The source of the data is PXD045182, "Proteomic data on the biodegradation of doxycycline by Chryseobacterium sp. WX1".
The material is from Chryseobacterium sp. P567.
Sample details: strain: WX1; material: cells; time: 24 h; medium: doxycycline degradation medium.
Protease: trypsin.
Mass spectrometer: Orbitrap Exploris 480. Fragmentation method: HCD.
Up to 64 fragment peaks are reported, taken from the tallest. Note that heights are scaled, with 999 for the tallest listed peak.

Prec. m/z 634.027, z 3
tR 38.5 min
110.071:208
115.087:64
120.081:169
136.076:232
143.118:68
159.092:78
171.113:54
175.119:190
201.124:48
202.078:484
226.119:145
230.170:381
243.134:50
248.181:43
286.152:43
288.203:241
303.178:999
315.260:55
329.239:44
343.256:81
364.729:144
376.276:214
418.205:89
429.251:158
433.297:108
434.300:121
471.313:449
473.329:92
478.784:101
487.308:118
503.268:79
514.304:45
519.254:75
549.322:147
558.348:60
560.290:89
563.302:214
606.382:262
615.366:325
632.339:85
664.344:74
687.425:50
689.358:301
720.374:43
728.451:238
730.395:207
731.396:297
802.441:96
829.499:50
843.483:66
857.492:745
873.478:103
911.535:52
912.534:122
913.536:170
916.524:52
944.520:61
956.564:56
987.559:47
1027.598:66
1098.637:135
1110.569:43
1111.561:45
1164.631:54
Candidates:
- [TMT6plex]-AGISGLEVAAIGITN[Deamidated]QR: almost certain
PTMs: a TMT 6/10/11-plex tag on the N-terminus and deamidation on N15
Formula: C79[13C]4H143N22[15N]O27
Theoretical neutral mass: 1899.0628 Da
Backbone bonds with an ion: 14 of 16
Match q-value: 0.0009
Residues whose order the peaks leave open: A1-I3
Assignments: 175.119 y1, 303.178 y2, 418.205 y3, 519.254 y4, 632.339 y5, 689.358 y6, 802.441 y7, 873.478 y8, 944.520 y9, 471.313 b3, 558.348 b4, 615.366 b5, 728.451 b6, 857.492 b7, 956.564 b8, 1027.598 b9, 1098.637 b10, 286.152 y2-NH3, 829.499 a7, 143.118 internal-GI-CO, 171.113 internal-GI, 201.124 internal-IS, 243.134 internal-LE, 230.170 cleaved tag